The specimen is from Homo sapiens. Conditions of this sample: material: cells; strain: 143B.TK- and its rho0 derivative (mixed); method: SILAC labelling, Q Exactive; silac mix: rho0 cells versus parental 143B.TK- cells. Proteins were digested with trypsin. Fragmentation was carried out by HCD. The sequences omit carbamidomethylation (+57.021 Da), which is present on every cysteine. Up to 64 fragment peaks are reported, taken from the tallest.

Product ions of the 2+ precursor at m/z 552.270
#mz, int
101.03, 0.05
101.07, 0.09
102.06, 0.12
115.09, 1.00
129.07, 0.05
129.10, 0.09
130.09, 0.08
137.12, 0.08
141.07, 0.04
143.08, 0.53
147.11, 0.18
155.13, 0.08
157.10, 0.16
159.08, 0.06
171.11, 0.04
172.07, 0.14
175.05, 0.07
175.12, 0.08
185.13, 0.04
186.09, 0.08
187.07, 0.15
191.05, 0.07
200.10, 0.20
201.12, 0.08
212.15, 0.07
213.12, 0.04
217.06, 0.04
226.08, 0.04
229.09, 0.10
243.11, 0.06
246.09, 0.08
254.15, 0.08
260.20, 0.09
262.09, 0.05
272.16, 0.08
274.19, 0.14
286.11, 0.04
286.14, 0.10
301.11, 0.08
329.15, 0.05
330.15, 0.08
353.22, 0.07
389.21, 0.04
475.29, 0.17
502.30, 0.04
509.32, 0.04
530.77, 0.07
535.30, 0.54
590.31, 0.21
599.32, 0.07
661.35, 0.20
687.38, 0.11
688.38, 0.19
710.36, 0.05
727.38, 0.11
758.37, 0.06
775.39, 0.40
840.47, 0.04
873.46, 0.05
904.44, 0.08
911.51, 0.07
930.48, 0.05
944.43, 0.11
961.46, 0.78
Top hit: (+43.01)-VGENADSQIK
Posterior probability: 99%
Mods: carbamylation on the N-terminus
From protein: Histone H1.0 (H1-0, P07305)
Protein positions: 60-69
Protein's organism: Homo sapiens
Neutral mass: 1102.525 Da
Annotation:
- immonium Q, 101.07
- immonium E, 102.06
- a1+, 115.09
- y1-H2O+, 129.10
- y1-NH3+, 130.09
- b1+, 143.08
- y1+, 147.11
- GE-CO internal, 159.08
- NA internal, 186.09
- GE internal, 187.07
- b2+, 200.10
- y2+, 260.20
- GEN internal, 301.11
- b3+, 329.15
- y4+, 475.29
- y5+, 590.31
- y6+, 661.35
- y7-NH3+, 758.37
- y7+, 775.39
- y8+, 904.44
- y9-NH3+, 944.43
- y9+, 961.46